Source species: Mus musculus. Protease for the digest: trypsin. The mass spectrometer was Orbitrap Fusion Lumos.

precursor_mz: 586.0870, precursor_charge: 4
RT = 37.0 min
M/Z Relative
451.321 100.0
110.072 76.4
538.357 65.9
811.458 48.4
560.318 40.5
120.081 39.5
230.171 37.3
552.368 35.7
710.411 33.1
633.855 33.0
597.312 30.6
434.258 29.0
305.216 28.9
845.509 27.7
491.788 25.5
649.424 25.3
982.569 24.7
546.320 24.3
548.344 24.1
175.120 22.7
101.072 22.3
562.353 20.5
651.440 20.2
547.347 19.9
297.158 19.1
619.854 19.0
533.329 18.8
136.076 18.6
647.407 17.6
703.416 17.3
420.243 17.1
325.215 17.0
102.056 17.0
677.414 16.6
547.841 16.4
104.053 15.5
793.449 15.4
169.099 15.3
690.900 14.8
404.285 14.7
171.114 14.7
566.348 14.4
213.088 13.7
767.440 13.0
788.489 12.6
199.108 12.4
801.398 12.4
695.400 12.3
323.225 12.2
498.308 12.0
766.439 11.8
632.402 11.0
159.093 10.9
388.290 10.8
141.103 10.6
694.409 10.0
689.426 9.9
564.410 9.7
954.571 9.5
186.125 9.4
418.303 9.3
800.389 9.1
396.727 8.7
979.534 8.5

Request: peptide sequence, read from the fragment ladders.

The precursor at m/z 586.0870 with charge 4+ has a neutral mass of 2340.319 Da.

The y-ion series, read from the C-terminus, with a start of 19.018 (water plus a proton):
y1 451.321: +432.303 = K(+304.21)
y2 552.368: +101.047 = T
y3 649.424: +97.056 = P
Remainder from the last y ion to MH+: 1691.90 = a gap (residues unknown)

From a start of one proton (1.007), the b ions read from the N-terminal end:
b1 420.243: +419.236 = D with the terminal +304.21
b2 533.329: +113.086 = L/I
b3 632.402: +99.073 = V
b4 689.426: +57.024 = G
b5 788.489: +99.063 = V
b6 845.509: +57.020 = G
b7 982.569: +137.060 = H

Joining the ladders at b 982.569 and y 649.424: 710.34 = a gap (residues unknown)

That gives [TMTpro]-DLVGVGH(710.34 Da)PTK[TMTpro]; these steps do not settle the rest. Leu and Ile weigh the same, so both are written L.

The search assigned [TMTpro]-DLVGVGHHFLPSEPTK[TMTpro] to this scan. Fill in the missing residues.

710.34: HFLPSE, 710.339 by calculation
The peptide's calculated mass is 2340.309 Da.

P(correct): 99%
Fragment matches:
m/z 451.321: y1
m/z 110.072: imm. H
m/z 560.318: b8(2+)
m/z 120.081: imm. F
m/z 552.368: y2
m/z 633.855: b9(2+)
m/z 305.216: whole tag
m/z 845.509: b6
m/z 491.788: b7(2+)
m/z 649.424: y3
m/z 982.569: b7
m/z 533.329: b2
m/z 420.243: b1
m/z 325.215: y3(2+)
m/z 102.056: imm. E
m/z 788.489: b5
m/z 632.402: b3
m/z 689.426: b4
m/z 954.571: a7